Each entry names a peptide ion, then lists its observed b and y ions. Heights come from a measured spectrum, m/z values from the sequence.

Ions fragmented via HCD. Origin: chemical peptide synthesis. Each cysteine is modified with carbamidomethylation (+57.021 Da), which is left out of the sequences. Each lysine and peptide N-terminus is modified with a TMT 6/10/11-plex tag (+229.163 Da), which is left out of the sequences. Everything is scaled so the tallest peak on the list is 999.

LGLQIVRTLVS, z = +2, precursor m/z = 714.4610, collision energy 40
106.050	20	y1
205.118	100	y2
343.254	559	b1
400.276	420	b2
505.340	440	b7^2
513.360	420	b3
555.863	300	b8^2
575.351	140	y5
612.406	480	b9^2
641.418	999	b4
661.940	250	b10^2
674.420	90	y6
754.502	769	b5
787.504	80	y7
853.571	220	b6
915.562	130	y8
1028.646	70	y9
1085.668	380	y10

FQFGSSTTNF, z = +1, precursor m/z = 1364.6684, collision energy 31
377.239	569	b1
505.297	999	b2
652.366	559	b3
709.387	509	b4
796.419	529	b5
860.378	50	y8
883.451	490	b6
984.499	420	b7
988.437	40	y9
1085.547	270	b8
1199.589	420	b9

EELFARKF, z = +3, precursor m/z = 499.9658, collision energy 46
166.086	30	y1
359.213	400	b1
375.745	30	y4^2
449.279	20	y5^2
488.255	999	b2
505.821	20	y6^2
523.344	210	y2
570.342	30	y7^2
601.339	569	b3
748.408	200	b4
750.482	10	y4
819.445	70	b5
897.551	10	y5
975.546	30	b6

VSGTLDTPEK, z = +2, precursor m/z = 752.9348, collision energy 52
329.239	999	b1
376.276	649	y1
416.271	569	b2
473.292	549	b3
505.318	160	y2
574.340	390	b4
602.371	350	y3
687.424	70	b5
703.419	80	y4
802.451	320	b6

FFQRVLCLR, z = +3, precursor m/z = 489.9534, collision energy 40
175.119	999	y1
288.203	240	y2
377.239	919	b1
404.737	480	b4^2
448.234	519	y3
454.271	250	b5^2
472.777	50	y7^2
510.813	370	b6^2
524.307	739	b2
546.311	210	y8^2
561.318	879	y4
590.829	300	b7^2
652.366	300	b3
660.386	629	y5

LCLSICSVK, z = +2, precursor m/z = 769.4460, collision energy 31
343.254	869	b1
376.276	989	y1
475.344	180	y2
503.285	679	b2
562.376	370	y3
616.369	559	b3
703.401	569	b4
722.407	899	y4
816.485	500	b5
835.491	400	y5
922.523	899	y6
976.516	300	b6
1035.607	430	y7
1063.548	300	b7
1162.616	400	b8
1195.638	999	y8